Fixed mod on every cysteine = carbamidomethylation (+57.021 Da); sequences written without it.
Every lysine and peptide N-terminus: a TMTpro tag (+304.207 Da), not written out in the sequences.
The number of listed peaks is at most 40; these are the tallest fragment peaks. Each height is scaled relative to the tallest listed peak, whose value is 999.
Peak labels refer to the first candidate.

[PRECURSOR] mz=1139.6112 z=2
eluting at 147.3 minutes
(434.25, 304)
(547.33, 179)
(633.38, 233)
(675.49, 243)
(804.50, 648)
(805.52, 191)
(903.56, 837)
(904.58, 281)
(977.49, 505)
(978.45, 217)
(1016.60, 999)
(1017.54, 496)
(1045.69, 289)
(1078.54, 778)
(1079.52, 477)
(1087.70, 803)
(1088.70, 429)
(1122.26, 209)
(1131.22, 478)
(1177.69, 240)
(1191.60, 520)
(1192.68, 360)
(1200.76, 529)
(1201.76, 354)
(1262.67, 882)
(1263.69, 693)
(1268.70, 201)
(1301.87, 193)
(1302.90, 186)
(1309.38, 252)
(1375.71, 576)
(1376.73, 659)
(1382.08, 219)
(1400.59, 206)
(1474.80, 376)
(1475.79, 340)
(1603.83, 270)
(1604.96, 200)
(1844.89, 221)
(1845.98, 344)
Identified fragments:
y(5): 633.38
y(8) +SQE: 977.49
y(9) +T: 1078.54
y(10) +L: 1191.60
y(11) +A: 1262.67
y(12) +I: 1375.71
y(13) +V: 1474.80
y(14) +E: 1603.83
y(16) +LQ: 1844.89
b(1) +E: 434.25
b(2) +L: 547.33
b(3) +Q: 675.49
b(4) +E: 804.50
b(5) +V: 903.56
b(6) +I: 1016.60
b(7) +A: 1087.70
b(8) +L: 1200.76
b(9) +T: 1301.87
b(4) iso1: 805.52
b(5) iso1: 904.58
y(8) iso1: 978.45
b(6) iso1: 1017.54
y(9) iso1: 1079.52
b(7) iso1: 1088.70
y(10) iso1: 1192.68
b(8) iso1: 1201.76
y(11) iso1: 1263.69
b(9) iso1: 1302.90
y(13) iso1: 1475.79
y(14) iso1: 1604.96
Assignment: ELQEVIALTSQELEESR (prob. 0.99)
PTMs: only the fixed ones | Theoretical neutral mass: 2277.2025 Da | Mass error: +2.4 ppm | Taxon: Homo sapiens

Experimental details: Taxonomy: Homo sapiens. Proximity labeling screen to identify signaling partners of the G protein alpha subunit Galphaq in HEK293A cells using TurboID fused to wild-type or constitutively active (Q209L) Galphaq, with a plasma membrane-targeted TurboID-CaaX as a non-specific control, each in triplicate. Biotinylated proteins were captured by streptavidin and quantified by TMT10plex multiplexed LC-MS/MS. Conditions of this sample: strain: HEK293A; material: cells; extract: streptavidin pulldown of biotinylated proteins; multiplexed conditions: Galphaq(Q209L)-TurboID, Galphaq(wild type)-TurboID, TurboID-CaaX control. Peptides were generated by digestion with trypsin. Acquired on Orbitrap Fusion with CID. MS2 resolution: low (0.5 m/z tolerance).